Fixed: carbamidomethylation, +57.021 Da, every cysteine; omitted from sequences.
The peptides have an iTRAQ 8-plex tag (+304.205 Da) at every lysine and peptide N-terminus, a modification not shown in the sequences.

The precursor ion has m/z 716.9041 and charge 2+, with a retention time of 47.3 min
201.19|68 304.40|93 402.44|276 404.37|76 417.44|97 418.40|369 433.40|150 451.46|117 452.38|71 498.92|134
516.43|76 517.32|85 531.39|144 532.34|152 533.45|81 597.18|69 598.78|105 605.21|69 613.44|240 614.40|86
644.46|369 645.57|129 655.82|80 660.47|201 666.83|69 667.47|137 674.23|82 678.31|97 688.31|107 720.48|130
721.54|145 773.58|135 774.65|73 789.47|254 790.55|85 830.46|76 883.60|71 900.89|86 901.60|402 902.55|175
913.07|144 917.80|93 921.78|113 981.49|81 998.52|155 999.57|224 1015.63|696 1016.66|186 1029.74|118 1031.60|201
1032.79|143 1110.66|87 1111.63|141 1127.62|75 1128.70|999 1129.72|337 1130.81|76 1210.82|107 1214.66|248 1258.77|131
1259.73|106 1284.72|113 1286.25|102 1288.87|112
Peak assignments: 402.44 y3+ +NLR, 531.39 y4+ +E, 644.46 y5+ +L, 773.58 y6+ +E, 901.60 y7+ +Q, 451.46 y7++, 1015.63 y8+ +N, 418.40 b1+ +L, 532.34 b2+ +N, 660.47 b3+ +Q, 789.47 b4+ +E, 1031.60 b6+ +LE, 1258.77 b8+ +NL, 883.60 y7-H2O+, 1127.62 b7-H2O+, 1128.70 b7-NH3+, 645.57 y5+ 13C, 774.65 y6+ 13C, 790.55 b4+ 13C, 1016.66 y8+ 13C, 1032.79 b6+ 13C, 1129.72 b7-NH3+ 13C, 1259.73 b8+ 13C
Best candidate: LNQELENLR
Chance of being right: 99%
Not ruled out: nothing close
Elemental formula: C54[13C]7H105N18[15N]O20 | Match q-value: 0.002 | Precursor neutral mass: 1431.794 Da | Order not fixed by the main ion series: N7-L8

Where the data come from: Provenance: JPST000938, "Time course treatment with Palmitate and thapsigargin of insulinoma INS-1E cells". Taxonomy: Rattus rattus. Sample details: material: INS-1E insulinoma cells; strain: INS-1E. Proteolysis was carried out with trypsin. Spectra were acquired by CID fragmentation; the instrument was LTQ Orbitrap Velos. Fragment masses are of low resolution, good to about 0.5 m/z.